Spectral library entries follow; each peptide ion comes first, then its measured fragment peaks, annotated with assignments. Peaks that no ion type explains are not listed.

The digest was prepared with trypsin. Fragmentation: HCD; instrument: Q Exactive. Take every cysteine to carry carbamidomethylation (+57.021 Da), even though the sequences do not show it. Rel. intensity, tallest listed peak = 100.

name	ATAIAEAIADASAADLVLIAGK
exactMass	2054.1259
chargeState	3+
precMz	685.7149
143.082 : 8 [internal AA] / 145.097 : 19 [a2+] / 147.113 : 10 [y1+] /
155.081 : 32 [b2-H2O+] / 157.134 : 20 [internal AI-CO] / 159.076 : 19 [internal AS] /
173.092 : 24 [b2+] / 185.128 : 20 [internal AI] / 186.122 : 8 [y2-H2O+] /
187.072 : 14 [internal AD] / 187.107 : 9 [y2-NH3+] / 201.087 : 18 [internal AE] /
204.134 : 34 [y2+] / 212.102 : 7 [internal ASA-H2O] / 226.118 : 73 [b3-H2O+] /
230.113 : 34 [internal ASA] / 244.129 : 28 [b3+] / 258.107 : 16 [internal ADA] /
272.124 : 31 [internal AEA] / 275.171 : 66 [y3+] / 300.155 : 13 [internal IAD] /
328.187 : 7 [internal DLV] / 329.218 : 28 [a4+] / 345.141 : 10 [internal ADAS] /
357.213 : 33 [b4+] / 385.207 : 19 [internal AIAE] / 388.255 : 44 [y4+] /
428.251 : 23 [b5+] / 441.273 : 12 [y9-H2O++] / 501.339 : 61 [y5+] /
539.281 : 26 [b6-H2O+] / 557.293 : 33 [b6+] / 600.402 : 71 [y6+] /
610.318 : 27 [b7-H2O+] / 628.329 : 54 [b7+] / 713.498 : 29 [y7+] /
723.405 : 16 [b8-H2O+] / 741.413 : 41 [b8+] / 812.447 : 15 [b9+] /
828.519 : 75 [y8+] / 899.557 : 100 [y9+] / 927.476 : 26 [b10+] /
970.593 : 47 [y10+] / 998.520 : 13 [b11+] / 1057.624 : 41 [y11+] /
1067.542 : 9 [b12-H2O+] / 1128.665 : 12 [y12+] / 1243.695 : 20 [y13+] /
1296.711 : 8 [y14-H2O+] / 1314.728 : 19 [y14+]
Estimated confidence: 0.99